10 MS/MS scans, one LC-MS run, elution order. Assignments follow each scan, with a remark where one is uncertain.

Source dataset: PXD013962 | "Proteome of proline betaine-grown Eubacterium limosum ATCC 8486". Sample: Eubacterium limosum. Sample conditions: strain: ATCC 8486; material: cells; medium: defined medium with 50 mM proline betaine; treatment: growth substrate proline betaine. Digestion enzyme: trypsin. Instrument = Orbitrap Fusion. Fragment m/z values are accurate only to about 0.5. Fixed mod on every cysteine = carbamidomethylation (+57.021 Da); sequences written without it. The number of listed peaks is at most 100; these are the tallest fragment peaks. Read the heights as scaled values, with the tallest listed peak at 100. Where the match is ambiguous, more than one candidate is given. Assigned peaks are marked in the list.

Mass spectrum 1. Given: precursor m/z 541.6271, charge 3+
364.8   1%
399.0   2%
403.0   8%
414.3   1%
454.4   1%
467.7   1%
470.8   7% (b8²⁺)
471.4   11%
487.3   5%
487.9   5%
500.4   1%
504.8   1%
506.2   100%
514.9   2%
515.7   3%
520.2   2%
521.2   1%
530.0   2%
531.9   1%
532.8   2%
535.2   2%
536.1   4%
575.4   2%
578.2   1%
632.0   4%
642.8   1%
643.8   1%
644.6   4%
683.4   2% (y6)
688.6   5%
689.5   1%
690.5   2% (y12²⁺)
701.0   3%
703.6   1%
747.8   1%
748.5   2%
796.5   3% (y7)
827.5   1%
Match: KDPNCLVLTQVHAK (very likely)
Error: -0.9 ppm; Share of listed intensity explained: 7%; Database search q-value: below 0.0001

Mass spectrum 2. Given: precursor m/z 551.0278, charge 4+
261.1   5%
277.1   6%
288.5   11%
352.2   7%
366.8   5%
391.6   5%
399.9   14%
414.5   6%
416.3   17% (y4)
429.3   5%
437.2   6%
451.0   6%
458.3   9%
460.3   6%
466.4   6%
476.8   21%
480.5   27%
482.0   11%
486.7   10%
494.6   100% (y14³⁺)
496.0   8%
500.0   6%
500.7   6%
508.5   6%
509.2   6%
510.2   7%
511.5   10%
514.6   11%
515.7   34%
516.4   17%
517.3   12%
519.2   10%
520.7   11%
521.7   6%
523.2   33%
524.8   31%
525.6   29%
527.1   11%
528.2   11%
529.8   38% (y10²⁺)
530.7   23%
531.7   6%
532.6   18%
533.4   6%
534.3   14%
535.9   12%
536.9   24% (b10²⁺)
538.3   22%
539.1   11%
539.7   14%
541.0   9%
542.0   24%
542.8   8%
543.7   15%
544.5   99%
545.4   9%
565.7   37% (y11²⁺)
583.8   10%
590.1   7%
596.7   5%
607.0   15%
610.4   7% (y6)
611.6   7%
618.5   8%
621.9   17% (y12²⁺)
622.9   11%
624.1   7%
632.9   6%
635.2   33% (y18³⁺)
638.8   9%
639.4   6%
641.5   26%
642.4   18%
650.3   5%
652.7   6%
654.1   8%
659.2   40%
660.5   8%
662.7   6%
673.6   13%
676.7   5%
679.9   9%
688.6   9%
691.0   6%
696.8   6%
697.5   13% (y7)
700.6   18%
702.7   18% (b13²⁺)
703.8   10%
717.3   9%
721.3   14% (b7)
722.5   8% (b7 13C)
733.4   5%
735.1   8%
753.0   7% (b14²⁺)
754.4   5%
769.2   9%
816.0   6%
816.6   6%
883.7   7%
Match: LNAHGVETHLAMETSGHGAIR (near certain)
Error: +0.6 ppm; Share of listed intensity explained: 24%; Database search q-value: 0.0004

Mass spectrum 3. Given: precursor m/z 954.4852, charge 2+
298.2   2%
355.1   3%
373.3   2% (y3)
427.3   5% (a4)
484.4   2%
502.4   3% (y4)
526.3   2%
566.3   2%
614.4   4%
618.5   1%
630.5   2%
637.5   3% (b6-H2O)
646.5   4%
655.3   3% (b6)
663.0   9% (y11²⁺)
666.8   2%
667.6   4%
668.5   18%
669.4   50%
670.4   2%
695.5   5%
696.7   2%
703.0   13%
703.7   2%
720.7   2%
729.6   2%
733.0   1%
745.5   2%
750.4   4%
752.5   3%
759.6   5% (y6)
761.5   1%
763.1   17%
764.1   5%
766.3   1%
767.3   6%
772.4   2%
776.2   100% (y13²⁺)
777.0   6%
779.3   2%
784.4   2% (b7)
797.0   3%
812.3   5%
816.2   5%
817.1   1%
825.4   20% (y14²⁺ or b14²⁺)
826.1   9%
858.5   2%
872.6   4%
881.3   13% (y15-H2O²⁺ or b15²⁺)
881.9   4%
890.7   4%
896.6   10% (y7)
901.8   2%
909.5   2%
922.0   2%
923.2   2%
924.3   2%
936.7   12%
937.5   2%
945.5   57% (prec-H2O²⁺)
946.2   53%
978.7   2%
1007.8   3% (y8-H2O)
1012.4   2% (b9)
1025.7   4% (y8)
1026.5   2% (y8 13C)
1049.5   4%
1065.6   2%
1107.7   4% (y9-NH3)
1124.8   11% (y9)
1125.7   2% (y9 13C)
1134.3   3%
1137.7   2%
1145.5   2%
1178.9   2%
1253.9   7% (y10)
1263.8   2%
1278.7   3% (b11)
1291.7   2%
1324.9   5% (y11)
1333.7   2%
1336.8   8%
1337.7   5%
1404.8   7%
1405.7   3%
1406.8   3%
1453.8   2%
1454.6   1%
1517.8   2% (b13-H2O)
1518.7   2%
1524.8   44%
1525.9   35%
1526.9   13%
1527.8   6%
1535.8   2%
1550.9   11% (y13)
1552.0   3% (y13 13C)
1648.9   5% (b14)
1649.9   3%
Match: EEVPEAEVEHEKEILK (near certain)
Error: +1.8 ppm; Share of listed intensity explained: 40%; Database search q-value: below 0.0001

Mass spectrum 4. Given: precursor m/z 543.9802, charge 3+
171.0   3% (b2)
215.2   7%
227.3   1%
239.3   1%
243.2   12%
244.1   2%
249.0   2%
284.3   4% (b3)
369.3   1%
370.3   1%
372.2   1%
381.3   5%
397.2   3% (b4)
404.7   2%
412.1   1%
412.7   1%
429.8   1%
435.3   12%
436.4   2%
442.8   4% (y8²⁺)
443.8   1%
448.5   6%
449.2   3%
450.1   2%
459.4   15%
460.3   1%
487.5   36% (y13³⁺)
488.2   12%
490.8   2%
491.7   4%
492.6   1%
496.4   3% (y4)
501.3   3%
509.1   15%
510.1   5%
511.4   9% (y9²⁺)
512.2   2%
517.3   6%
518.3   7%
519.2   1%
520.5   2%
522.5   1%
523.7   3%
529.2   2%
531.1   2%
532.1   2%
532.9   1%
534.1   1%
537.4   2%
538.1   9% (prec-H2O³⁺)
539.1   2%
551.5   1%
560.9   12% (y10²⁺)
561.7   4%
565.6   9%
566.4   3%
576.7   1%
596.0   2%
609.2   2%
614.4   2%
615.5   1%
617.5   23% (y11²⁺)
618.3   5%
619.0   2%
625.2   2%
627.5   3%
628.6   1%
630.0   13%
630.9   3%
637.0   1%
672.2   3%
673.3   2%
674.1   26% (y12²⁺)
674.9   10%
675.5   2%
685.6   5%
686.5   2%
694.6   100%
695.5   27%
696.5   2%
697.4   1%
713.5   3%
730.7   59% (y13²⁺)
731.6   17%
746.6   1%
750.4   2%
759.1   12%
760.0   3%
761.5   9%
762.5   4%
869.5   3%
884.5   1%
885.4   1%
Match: AVLLIVHGMAEHAIR (toss-up); or AVLIIVHGMAEHAIR (toss-up)
The sequence fits with Ile and with Leu.

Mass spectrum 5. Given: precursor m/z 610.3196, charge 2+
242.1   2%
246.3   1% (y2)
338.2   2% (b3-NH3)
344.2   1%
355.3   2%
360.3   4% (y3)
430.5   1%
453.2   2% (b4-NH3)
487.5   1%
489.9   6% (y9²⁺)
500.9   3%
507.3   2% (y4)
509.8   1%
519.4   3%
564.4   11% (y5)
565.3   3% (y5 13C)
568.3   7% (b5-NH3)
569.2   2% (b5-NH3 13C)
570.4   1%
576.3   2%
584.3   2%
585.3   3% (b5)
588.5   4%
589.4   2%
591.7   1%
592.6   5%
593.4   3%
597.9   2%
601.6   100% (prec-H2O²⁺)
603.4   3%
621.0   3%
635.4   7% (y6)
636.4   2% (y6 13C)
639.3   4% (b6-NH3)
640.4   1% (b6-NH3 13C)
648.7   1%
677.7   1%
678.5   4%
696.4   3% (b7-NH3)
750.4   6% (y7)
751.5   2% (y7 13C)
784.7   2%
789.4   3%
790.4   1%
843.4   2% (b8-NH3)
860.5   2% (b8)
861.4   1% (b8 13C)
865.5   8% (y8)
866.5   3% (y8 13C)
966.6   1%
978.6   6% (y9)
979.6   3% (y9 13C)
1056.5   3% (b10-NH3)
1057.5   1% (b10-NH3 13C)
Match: QLLDDAGFNVK (near certain)
Error: +0.2 ppm; Share of listed intensity explained: 78%; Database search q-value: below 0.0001

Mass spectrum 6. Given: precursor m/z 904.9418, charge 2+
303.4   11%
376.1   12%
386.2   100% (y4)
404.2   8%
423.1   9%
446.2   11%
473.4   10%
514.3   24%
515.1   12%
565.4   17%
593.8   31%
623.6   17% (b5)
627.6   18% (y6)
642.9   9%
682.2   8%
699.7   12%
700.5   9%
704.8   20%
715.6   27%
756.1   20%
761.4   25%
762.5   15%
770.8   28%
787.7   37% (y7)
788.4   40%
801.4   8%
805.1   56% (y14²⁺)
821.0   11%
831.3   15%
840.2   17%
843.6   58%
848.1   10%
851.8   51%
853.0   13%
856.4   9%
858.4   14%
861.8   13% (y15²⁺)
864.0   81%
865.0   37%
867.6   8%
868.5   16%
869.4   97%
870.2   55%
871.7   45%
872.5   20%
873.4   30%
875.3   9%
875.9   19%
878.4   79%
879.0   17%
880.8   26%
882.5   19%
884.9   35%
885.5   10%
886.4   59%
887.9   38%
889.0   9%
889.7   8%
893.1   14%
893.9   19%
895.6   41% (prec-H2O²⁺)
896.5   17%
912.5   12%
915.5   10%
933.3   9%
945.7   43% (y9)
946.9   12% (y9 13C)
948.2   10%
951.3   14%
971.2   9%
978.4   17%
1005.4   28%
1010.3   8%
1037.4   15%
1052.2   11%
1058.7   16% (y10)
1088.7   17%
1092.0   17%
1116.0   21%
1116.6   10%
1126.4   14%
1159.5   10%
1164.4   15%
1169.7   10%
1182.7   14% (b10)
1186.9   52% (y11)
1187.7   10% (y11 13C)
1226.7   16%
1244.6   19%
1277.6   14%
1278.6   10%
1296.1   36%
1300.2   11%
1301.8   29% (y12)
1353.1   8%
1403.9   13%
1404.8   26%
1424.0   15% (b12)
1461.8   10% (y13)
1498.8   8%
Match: SLFCDQLSACLKPGGR (near certain)
Error: -1.0 ppm; Share of listed intensity explained: 22%; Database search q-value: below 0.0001

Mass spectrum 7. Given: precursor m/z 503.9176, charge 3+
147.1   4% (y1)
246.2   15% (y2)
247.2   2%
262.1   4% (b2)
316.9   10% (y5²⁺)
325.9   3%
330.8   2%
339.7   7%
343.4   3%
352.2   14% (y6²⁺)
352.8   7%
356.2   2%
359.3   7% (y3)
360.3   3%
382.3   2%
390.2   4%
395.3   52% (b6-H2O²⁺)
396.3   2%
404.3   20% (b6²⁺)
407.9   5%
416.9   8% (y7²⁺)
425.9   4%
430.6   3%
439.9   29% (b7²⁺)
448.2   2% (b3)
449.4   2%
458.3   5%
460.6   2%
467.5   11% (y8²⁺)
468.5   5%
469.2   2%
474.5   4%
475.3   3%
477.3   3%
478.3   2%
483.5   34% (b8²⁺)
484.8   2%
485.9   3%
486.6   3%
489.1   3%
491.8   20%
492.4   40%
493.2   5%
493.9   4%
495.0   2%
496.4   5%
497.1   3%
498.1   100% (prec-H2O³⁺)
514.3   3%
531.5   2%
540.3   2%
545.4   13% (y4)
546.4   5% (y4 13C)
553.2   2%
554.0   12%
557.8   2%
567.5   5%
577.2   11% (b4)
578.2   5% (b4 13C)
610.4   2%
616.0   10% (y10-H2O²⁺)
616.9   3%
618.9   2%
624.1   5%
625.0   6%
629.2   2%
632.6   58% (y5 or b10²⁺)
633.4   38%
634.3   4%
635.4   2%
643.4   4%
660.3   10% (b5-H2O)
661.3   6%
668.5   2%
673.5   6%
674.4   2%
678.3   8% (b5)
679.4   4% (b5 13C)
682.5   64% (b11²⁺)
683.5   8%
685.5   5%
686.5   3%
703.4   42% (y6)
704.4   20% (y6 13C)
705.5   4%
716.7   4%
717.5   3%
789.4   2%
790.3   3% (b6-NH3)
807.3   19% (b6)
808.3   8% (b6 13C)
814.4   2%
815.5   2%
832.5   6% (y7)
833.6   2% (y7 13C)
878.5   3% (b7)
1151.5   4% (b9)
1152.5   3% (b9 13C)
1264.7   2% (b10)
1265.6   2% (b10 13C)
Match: FNWETEASWLVK (near certain)
Error: +0.7 ppm; Share of listed intensity explained: 66%; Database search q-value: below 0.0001

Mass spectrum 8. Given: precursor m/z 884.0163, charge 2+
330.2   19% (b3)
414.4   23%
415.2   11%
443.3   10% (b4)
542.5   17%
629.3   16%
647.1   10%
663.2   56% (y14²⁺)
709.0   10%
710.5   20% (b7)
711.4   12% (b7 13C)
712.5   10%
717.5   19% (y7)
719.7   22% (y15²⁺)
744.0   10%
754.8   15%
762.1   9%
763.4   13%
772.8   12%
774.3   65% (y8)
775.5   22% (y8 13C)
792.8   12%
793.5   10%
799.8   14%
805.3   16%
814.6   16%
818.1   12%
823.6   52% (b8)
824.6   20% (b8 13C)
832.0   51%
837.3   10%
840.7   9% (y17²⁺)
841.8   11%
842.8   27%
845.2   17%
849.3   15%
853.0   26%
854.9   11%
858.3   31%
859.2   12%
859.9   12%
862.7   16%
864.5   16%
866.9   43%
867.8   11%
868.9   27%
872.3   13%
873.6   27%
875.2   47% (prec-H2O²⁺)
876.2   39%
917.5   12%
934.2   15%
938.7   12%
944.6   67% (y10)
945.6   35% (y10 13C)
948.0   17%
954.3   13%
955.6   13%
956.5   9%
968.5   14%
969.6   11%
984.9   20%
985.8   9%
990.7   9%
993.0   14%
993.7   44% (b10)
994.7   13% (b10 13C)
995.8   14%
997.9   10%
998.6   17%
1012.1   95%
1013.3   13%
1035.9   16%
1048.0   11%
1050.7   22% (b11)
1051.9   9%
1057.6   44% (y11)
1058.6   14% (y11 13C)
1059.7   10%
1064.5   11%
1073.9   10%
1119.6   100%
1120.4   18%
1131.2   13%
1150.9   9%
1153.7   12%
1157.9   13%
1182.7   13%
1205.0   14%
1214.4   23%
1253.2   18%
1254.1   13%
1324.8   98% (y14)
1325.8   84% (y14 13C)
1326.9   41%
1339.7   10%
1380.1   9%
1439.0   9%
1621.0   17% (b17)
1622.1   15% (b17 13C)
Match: SLEIPAVLGLGDITAAVK (near certain)
Error: -0.5 ppm; Share of listed intensity explained: 38%; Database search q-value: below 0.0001

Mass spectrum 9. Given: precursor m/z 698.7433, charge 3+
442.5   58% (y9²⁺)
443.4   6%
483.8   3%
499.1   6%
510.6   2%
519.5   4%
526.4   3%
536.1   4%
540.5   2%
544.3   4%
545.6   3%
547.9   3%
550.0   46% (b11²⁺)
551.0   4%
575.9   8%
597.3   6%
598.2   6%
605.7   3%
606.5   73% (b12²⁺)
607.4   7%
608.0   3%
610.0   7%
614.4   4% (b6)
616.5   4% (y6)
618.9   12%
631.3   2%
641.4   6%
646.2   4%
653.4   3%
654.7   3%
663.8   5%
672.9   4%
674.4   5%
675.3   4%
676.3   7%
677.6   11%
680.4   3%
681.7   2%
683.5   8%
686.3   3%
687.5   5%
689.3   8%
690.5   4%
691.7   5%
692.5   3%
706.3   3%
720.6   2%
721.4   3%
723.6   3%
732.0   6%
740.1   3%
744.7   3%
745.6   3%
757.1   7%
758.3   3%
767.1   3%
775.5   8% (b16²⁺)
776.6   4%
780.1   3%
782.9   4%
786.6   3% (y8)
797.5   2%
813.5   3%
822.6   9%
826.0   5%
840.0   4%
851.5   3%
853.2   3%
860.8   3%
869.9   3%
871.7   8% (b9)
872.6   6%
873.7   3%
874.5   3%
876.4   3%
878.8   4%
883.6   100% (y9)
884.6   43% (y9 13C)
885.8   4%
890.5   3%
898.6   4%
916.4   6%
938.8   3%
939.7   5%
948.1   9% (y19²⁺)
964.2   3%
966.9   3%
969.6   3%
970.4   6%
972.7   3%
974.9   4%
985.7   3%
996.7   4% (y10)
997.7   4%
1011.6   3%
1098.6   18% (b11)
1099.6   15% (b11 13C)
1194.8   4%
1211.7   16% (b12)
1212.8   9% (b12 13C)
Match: TVVSNLEGANLLPGIATILAK (near certain)
Error: -0.7 ppm; Share of listed intensity explained: 54%; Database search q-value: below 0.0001

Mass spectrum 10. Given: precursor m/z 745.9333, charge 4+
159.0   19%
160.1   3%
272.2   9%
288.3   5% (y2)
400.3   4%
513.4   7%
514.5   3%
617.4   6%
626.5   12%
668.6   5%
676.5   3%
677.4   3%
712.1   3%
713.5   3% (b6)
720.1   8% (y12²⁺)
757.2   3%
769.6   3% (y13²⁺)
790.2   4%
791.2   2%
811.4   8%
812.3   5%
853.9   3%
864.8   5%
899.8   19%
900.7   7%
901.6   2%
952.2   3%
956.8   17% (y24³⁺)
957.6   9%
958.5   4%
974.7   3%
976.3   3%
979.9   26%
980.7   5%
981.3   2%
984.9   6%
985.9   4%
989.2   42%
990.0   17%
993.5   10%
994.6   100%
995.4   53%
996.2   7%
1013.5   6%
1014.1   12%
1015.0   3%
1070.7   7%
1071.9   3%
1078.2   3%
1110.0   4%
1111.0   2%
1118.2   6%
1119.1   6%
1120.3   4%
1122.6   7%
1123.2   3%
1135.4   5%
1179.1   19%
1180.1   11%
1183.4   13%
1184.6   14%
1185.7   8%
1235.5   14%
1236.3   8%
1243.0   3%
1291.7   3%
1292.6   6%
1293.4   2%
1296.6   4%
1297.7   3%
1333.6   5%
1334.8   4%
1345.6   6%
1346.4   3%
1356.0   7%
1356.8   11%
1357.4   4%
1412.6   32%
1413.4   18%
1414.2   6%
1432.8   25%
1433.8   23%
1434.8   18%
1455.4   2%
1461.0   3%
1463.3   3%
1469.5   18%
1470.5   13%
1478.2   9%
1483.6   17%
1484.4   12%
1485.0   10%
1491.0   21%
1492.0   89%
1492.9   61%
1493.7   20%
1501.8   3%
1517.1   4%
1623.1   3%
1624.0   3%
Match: IYIPILPENNYIVSLEEKPLLLQIR (very likely)
Error: -0.3 ppm; Share of listed intensity explained: 3%; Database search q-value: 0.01